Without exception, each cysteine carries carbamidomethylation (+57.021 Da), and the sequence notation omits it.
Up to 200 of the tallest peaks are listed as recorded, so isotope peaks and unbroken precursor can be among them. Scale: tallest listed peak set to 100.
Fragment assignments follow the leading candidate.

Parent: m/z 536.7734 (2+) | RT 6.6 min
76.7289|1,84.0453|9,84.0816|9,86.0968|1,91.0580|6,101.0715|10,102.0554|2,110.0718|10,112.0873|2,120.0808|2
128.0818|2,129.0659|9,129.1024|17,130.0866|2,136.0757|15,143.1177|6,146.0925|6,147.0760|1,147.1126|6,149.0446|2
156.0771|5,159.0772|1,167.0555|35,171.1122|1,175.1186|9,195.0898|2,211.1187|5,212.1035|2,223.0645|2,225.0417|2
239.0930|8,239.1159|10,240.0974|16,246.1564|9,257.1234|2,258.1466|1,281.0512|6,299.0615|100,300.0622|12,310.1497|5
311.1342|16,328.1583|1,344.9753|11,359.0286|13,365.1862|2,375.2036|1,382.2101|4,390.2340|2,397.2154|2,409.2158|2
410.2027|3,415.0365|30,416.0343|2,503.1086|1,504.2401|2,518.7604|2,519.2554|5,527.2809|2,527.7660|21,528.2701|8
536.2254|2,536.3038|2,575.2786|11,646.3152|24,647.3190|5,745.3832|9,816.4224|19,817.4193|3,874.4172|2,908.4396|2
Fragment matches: {"84.0453": "E-H2O immonium", "101.0715": "a1", "102.0554": "E immonium", "112.0873": "R-NH3 immonium", "175.1186": "y1", "239.1159": "b2-H2O", "240.0974": "b2-NH3", "246.1564": "y2", "257.1234": "b2", "310.1497": "b3-H2O", "311.1342": "b3-NH3", "328.1583": "b3", "375.2036": "y3", "409.2158": "b4-H2O", "410.2027": "b4-NH3", "504.2401": "y4", "527.7660": "prec-H2O²⁺", "528.2701": "prec-H2O²⁺ isotope", "575.2786": "y5", "646.3152": "y6", "647.3190": "y6 isotope", "745.3832": "y7", "816.4224": "y8", "817.4193": "y8 isotope"}
Possible identities:
1. QQAVAAEEAR: confident, 99%
Calculated monoisotopic mass: 1071.5309 Da | Error: +1.3 ppm | Intensity explained: 35% | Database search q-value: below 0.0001 | Source protein: FHA domain protein (MXAN_4648, Q1D3F9) | Residues: 226-235

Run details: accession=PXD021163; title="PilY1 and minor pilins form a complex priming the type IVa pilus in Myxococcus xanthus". Species sampled: Myxococcus xanthus DK 1622. Recorded for this sample: strain: DK1622 derivative. The protein sample was treated with trypsin for digestion. The instrument in this experiment was Q Exactive.